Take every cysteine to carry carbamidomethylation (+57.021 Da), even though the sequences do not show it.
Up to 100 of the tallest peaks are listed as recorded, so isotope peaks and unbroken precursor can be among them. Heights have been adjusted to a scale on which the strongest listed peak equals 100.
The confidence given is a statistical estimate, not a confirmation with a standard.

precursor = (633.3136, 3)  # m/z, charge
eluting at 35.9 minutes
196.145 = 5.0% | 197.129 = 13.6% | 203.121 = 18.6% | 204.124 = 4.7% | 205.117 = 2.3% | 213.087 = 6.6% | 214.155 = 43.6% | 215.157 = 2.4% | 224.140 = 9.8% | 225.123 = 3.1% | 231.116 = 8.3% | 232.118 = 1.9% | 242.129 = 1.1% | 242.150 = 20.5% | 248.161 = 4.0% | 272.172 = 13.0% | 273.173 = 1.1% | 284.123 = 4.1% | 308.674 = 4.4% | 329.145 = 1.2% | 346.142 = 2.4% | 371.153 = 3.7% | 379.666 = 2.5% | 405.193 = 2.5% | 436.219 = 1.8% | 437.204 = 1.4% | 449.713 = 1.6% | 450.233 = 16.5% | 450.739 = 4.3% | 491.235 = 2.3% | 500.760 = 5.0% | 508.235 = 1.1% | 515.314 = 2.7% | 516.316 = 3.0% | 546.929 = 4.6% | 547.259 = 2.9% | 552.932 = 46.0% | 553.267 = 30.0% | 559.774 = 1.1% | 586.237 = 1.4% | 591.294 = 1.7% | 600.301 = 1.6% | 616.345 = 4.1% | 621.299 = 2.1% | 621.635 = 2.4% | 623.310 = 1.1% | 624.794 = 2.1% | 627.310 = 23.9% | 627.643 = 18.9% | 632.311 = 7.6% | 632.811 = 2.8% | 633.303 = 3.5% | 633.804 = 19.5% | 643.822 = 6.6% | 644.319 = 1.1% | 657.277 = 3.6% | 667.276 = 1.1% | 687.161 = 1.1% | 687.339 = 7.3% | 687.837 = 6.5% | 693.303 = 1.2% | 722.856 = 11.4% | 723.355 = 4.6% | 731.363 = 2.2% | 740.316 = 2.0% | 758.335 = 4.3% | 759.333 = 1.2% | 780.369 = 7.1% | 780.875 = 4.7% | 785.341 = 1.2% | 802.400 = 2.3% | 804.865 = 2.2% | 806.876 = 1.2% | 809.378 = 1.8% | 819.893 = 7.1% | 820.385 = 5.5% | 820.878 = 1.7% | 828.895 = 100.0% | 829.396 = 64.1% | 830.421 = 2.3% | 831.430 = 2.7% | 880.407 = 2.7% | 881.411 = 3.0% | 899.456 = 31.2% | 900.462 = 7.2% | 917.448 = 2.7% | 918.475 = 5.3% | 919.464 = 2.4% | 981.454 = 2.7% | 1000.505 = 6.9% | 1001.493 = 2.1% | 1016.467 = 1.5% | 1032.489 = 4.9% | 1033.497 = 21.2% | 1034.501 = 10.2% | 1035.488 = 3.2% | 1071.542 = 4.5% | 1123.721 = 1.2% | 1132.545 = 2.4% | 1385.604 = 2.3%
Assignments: 272.172 = y2, 616.345 = y5, 308.674 = y5(2+), 731.363 = y6, 802.400 = y7, 899.456 = y8, 450.233 = y8(2+), 1000.505 = y9, 500.760 = y9(2+), 1071.542 = y10, 600.301 = y11(2+), 643.822 = y12(2+), 687.339 = y13(2+), 722.856 = y14(2+), 780.369 = y15(2+), 828.895 = y16(2+), 552.932 = y16(3+), 242.150 = b2, 591.294 = y11-H2O(2+), 819.893 = y16-H2O(2+), 224.140 = b2-H2O, 225.123 = b2-NH3, 436.219 = b4-H2O, 437.204 = b4-NH3, 508.235 = b5-NH3, 809.378 = b8-H2O, 880.407 = b9-H2O, 981.454 = b10-H2O, 214.155 = a2, 627.310 = parent-H2O(3+), 213.087 = internal PD, 284.123 = internal PDA, 371.153 = internal PDAS, 215.157 = a2 M+1, 273.173 = y2 M+1, 450.739 = y8(2+) M+1, 553.267 = y16(3+) M+1, 627.643 = parent-H2O(3+) M+1, 644.319 = y12(2+) M+1, 687.837 = y13(2+) M+1, 723.355 = y14(2+) M+1, 780.875 = y15(2+) M+1, 829.396 = y16(2+) M+1, 881.411 = b9-H2O M+1, 900.462 = y8 M+1
Rank 1: QLPDASSQATPADSKEPR
Estimated confidence: 99%
Formula: C78H128N24O31 | Intensity explained: 72% | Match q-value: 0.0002 | Source protein: Ataxin-2 homolog (ath1, Q9USW1) | Protein's organism: Schizosaccharomyces pombe | Observed mass: 1896.919 Da | Order not shown by the fragments: Q1-L2, S14-E16, P17-R18

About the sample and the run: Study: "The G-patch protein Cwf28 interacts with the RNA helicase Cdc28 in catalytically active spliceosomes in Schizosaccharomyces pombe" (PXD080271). The sample analysed here came from Schizosaccharomyces pombe. The study asks which proteins associate with the essential fission yeast G-patch protein Cwf28, to place it within the spliceosome. Native Cwf28-containing complexes were isolated by tandem affinity purification from a TAP-tagged strain and identified by LC-MS/MS. Two biological replicates were each measured in technical duplicate, with no control pulldown. Recorded for this sample: strain: h- cwf28-TAP::KanMX4; genotype: Cwf28 C-terminally TAP-tagged; material: tandem affinity purification eluate from cells; treatment: bait: Cwf28-TAP; medium: YE + 5S, 32 °C; extract: tandem affinity purification, tryptic digest. For digestion, trypsin was used. Tandem mass spectra were obtained on LTQ Orbitrap Elite by means of HCD fragmentation.